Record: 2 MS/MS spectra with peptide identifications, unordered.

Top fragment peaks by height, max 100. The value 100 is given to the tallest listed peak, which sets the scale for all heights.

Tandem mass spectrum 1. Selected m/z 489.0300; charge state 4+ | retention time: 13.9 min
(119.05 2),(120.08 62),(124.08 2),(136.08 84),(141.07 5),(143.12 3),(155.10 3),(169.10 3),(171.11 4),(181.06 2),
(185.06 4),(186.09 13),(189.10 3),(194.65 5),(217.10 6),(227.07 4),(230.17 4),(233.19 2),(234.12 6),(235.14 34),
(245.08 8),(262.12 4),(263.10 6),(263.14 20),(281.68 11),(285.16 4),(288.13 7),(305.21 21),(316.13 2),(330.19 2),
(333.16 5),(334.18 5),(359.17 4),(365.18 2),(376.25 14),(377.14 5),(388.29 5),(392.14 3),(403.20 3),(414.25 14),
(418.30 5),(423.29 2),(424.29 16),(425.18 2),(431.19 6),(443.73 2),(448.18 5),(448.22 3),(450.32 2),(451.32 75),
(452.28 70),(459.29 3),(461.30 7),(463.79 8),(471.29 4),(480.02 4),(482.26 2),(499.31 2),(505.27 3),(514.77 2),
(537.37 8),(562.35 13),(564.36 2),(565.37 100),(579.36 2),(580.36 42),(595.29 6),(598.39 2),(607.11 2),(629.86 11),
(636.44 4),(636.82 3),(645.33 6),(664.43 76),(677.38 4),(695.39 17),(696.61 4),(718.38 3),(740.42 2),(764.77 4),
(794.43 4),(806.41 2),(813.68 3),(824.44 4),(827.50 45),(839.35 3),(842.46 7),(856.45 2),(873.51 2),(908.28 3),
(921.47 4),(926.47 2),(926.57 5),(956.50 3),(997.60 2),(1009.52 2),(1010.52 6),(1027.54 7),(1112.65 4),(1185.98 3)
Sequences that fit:
  (+304.21)-FLVYVANFDEK(+304.21) 99%
Modified residues: a TMTpro tag on the N-terminus and a TMTpro tag on K11
Molecular formula: C81[13C]14H143N15[15N]4O24
Precursor mass error: +0.2 ppm
Bond coverage: 10 of 10
Matched peaks: 120.08 -> imm(F) | 136.08 -> imm(Y) | 143.12 -> internal VA-28 | 171.11 -> internal VA | 186.09 -> internal AN | 234.12 -> internal NF-28 | 235.14 -> internal VY-28 | 262.12 -> internal NF | 263.10 -> internal FD | 263.14 -> internal VY | 281.68 -> y2-18(2+) | 285.16 -> internal VAN | 305.21 -> cleaved tag | 333.16 -> internal ANF | 334.18 -> internal YVA | 377.14 -> internal NFD | 392.14 -> internal FDE | 424.29 -> a1 | 448.18 -> internal ANFD | 448.22 -> internal YVAN | 451.32 -> y1 | 452.28 -> b1 | 505.27 -> y6-18(2+) | 537.37 -> a2 | 562.35 -> y2-18 | 565.37 -> b2 | 580.36 -> y2 | 636.44 -> a3 | 636.82 -> y8-17(2+) | 645.33 -> y8(2+) | 664.43 -> b3 | 677.38 -> y3-18 | 695.39 -> y3 | 824.44 -> y4-18 | 827.50 -> b4 | 842.46 -> y4 | 926.57 -> b5 | 956.50 -> y5 | 997.60 -> b6 | 1009.52 -> y6-18 | 1010.52 -> y6-17 | 1027.54 -> y6

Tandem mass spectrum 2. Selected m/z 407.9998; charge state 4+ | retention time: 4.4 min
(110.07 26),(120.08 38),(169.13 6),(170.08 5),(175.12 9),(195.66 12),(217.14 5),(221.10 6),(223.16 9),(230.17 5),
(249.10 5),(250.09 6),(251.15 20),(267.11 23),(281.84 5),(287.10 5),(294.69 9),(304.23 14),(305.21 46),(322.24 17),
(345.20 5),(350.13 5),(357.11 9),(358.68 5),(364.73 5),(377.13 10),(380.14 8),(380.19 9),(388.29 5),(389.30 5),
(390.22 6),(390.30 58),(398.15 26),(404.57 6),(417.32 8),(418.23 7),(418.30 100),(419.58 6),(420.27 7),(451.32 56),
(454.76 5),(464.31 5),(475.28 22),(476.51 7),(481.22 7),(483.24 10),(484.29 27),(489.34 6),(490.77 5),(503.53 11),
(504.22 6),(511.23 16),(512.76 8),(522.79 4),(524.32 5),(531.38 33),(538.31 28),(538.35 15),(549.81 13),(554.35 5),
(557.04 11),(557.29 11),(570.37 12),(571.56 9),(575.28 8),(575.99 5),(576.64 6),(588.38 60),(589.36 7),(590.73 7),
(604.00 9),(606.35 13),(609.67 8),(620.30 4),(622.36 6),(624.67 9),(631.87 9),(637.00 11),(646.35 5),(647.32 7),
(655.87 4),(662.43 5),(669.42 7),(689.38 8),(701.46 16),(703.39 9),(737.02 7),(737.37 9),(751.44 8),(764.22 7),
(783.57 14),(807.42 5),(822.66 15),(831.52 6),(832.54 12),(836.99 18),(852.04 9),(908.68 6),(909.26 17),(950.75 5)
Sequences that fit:
  (+304.21)-ILMEHIHK(+304.21) 99%
Modified residues: a TMTpro tag on the N-terminus and a TMTpro tag on K8
Molecular formula: C62[13C]14H127N15[15N]4O17S
Precursor mass error: -1.7 ppm
Bond coverage: 6 of 7
Matched peaks: 110.07 -> imm(H) | 294.69 -> y2(2+) | 305.21 -> cleaved tag | 380.14 -> internal MEH-18 | 380.19 -> internal EHI | 390.30 -> a1 | 398.15 -> internal MEH | 404.57 -> y7(3+) | 418.30 -> b1 | 451.32 -> y1 | 475.28 -> y5-18(2+) | 484.29 -> y5(2+) | 511.23 -> internal LMEH | 531.38 -> b2 | 549.81 -> y6(2+) | 570.37 -> y2-18 | 588.38 -> y2 | 606.35 -> y7(2+) | 662.43 -> b3 | 701.46 -> y3

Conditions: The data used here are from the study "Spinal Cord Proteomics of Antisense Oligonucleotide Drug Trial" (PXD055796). Sample: Homo sapiens. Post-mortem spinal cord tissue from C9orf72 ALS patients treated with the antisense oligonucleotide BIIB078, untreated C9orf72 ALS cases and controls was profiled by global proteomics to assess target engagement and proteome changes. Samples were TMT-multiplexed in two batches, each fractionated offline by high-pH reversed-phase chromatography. Protease used: trypsin. Mass spectrometer: Orbitrap Astral. Fragmentation method: HCD.